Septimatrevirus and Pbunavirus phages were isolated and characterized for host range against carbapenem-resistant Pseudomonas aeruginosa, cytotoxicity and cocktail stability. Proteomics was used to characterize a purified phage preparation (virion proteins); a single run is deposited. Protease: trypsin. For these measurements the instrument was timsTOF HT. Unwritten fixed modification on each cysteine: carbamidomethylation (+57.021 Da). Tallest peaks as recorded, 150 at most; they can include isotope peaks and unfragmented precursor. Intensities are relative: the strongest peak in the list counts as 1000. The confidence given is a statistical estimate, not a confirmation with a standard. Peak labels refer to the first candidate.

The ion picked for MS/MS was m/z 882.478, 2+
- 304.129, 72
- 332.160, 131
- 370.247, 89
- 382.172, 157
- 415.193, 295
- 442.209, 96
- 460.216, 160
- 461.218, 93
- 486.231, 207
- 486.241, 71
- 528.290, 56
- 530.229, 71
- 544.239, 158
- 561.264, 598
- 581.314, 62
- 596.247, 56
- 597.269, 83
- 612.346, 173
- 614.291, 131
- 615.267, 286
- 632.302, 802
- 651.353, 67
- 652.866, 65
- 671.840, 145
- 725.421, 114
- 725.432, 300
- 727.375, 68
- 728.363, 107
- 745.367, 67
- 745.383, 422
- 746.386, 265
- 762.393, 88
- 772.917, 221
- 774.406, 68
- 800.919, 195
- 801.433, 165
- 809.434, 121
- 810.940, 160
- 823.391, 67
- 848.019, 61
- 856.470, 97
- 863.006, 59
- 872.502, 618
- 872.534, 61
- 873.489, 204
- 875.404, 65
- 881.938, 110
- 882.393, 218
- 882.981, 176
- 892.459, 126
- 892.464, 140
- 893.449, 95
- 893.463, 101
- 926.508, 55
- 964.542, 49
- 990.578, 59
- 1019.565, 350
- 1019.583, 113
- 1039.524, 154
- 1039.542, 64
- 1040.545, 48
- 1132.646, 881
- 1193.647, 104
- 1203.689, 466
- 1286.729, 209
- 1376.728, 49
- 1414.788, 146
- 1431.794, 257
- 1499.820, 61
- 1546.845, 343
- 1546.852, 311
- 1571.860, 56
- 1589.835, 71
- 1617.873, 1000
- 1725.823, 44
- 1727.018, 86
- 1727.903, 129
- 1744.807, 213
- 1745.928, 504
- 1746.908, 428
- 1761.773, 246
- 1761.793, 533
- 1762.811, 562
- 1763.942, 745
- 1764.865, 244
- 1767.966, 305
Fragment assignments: 332.160 -> y3 +NAQ, 460.216 -> y4 +Q, 561.264 -> y5 +T, 632.302 -> y6 +A, 745.383 -> y7 +I, 892.459 -> y8 +F, 1039.524 -> y9 +F, 370.247 -> b3 +KIQ, 612.346 -> b5 +NQ, 725.432 -> b6 +L, 872.502 -> b7 +F, 1019.565 -> b8 +F, 1132.646 -> b9 +I, 1203.689 -> b10 +A, 652.866 -> b11^2 +T, 1546.845 -> b13 +QN, 1617.873 -> b14 +A, 809.434 -> b14^2, 442.209 -> y4-18, 544.239 -> y5-17, 614.291 -> y6-18, 615.267 -> y6-17, 727.375 -> y7-18, 728.363 -> y7-17, 1286.729 -> b11-18, 1414.788 -> b12-18, 800.919 -> b14-17^2, 1763.942 -> prec, 415.193 -> internal ATQN, 461.218 -> y4 iso1, 746.386 -> y7 iso1, 893.463 -> y8 iso1
Suggested sequence: KIQNQLFFIATQNAQ
Confidence: confident
Modified residues: none
Calculated monoisotopic mass: 1762.9366 Da
Cleavages seen: 11 of 14
Peptide ends: one end was not made by the enzyme
Residues whose order the peaks leave open: K1-Q3, N4-Q5